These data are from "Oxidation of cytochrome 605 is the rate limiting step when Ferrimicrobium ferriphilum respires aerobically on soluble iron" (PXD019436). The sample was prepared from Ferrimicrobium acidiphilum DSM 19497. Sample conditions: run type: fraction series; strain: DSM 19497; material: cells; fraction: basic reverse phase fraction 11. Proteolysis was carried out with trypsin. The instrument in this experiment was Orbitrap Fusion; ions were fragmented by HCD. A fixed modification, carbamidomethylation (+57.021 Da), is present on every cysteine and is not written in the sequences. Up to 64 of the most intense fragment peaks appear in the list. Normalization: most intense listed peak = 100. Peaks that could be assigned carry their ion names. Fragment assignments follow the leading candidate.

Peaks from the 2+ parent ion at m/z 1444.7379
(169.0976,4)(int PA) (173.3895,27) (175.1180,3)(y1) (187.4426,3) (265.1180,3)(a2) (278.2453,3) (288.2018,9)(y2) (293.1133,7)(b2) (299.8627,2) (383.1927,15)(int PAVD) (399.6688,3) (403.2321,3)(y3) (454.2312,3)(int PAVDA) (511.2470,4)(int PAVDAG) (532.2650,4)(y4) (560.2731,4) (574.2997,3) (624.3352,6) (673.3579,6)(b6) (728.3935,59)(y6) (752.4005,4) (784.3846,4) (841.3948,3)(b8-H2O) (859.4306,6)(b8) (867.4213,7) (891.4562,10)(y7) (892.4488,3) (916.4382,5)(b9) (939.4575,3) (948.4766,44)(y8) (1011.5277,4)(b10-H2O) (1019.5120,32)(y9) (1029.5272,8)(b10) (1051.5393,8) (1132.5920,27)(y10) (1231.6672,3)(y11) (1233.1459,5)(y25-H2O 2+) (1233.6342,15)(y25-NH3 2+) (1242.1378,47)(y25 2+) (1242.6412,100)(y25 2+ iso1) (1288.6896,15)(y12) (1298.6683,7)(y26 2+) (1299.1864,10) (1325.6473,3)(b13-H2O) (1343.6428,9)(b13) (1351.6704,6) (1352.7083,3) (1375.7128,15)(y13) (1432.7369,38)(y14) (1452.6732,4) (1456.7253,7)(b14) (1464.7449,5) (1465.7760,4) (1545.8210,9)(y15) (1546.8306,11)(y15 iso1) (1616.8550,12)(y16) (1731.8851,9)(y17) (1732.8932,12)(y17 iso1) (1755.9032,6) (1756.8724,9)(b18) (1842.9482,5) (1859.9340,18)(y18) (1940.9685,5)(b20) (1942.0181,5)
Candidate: EYIPAVDAGIQDALGSGVLAGYPVEDLR
Posterior probability: 0.99
Mods: none; Precursor error: +0.3 ppm; Explained intensity: 83%; Bond coverage: 22 of 27; Source protein: Elongation factor G (fusA2, A0A0D8FXL9); Position in protein: 538-565; Stretches of unproven order: E1-Y2, P4-V6, D7-A8, P23-V24